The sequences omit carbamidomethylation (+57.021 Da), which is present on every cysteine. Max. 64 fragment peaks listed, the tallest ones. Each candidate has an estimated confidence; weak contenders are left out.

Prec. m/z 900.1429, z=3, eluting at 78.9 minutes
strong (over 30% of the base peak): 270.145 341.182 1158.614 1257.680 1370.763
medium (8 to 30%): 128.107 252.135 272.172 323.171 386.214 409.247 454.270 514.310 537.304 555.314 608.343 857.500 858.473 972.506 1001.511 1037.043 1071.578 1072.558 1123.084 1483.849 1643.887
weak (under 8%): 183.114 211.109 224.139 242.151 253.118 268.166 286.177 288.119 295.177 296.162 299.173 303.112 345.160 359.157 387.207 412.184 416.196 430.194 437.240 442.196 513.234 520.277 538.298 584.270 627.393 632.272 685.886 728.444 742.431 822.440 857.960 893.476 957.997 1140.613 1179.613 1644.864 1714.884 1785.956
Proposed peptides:
#1 (ac)-INALTAASEAACLIVSVDETIKNPR - fair
Assignments: 128.11 -> a1, 242.15 -> a2, 252.14 -> b2-H2O, 253.12 -> b2-NH3, 268.17 -> internal-ALT-H2O, 270.15 -> b2, 272.17 -> y2, 286.18 -> internal-ALT, 288.12 -> internal-ASE, 299.17 -> internal-NAL, 303.11 -> internal-AAC, 323.17 -> b3-H2O, 341.18 -> b3, 345.16 -> internal-ACL, 359.16 -> internal-AASE, 386.21 -> y3, 387.21 -> internal-CLI, 416.20 -> internal-AACL, 437.24 -> b4-NH3, 454.27 -> b4, 514.31 -> y4, 537.30 -> b5-H2O, 555.31 -> b5, 608.34 -> b6-H2O, 627.39 -> y5, 685.89 -> y12 2+, 728.44 -> y6, 742.43 -> y13 2+, 822.44 -> y14 2+, 857.96 -> y15 2+, 893.48 -> y16 2+, 958.00 -> y17 2+, 972.51 -> y8, 1001.51 -> y18 2+, 1037.04 -> y19 2+, 1071.58 -> y9, 1072.56 -> y20 2+, 1123.08 -> y21 2+, 1140.61 -> y10-H2O, 1158.61 -> y10, 1179.61 -> y22 2+, 1257.68 -> y11, 1370.76 -> y12, 1483.85 -> y13, 1643.89 -> y14, 1785.96 -> y16

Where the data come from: The sample was obtained from Homo sapiens. Conditions of this sample: run type: fraction series; material: kidney cortex biopsy, pooled; fraction: gel slice 12. The protein sample was treated with trypsin for digestion. Instrument of acquisition: Q Exactive HF.